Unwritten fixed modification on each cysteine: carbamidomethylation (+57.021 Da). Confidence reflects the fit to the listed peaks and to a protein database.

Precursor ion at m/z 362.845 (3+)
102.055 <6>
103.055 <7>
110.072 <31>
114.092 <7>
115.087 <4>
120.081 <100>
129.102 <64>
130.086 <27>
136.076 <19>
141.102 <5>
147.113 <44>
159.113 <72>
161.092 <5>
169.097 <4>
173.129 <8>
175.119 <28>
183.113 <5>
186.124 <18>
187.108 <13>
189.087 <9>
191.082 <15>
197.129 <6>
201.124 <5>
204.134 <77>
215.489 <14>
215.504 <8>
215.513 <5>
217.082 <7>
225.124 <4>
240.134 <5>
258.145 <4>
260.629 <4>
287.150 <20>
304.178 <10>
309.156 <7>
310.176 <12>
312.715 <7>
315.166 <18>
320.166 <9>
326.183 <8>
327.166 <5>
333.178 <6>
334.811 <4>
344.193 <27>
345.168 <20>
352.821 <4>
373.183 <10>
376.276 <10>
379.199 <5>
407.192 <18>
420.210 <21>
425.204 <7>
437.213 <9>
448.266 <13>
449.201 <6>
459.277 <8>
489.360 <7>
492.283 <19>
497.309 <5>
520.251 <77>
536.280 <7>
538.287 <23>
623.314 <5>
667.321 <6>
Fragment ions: E immonium at 102.06, F immonium at 120.08, y1-H2O at 129.10, y1-NH3 at 130.09, y1 at 147.11, y2-H2O at 186.12, y2-NH3 at 187.11, internal TD-CO at 189.09, y2 at 204.13, internal TD at 217.08, b4++ at 260.63, b2-NH3 at 287.15, b2 at 304.18, y3-H2O at 315.17, y3 at 333.18, internal RTD at 373.18, y4 at 420.21, b4 at 520.25, b5 at 667.32
Possible peptides:
1) FRTDFSEGK (very strong, 99%)
PTMs: none
Elemental formula: C48H71N13O16
Monoisotopic mass: 1085.5142 Da
Intensity explained: 52%
Cleavages seen: 6 of 8
Measured neutral mass: 1085.513 Da

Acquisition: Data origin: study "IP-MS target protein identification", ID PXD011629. Protein cleavage by trypsin. Fragmentation mode: HCD.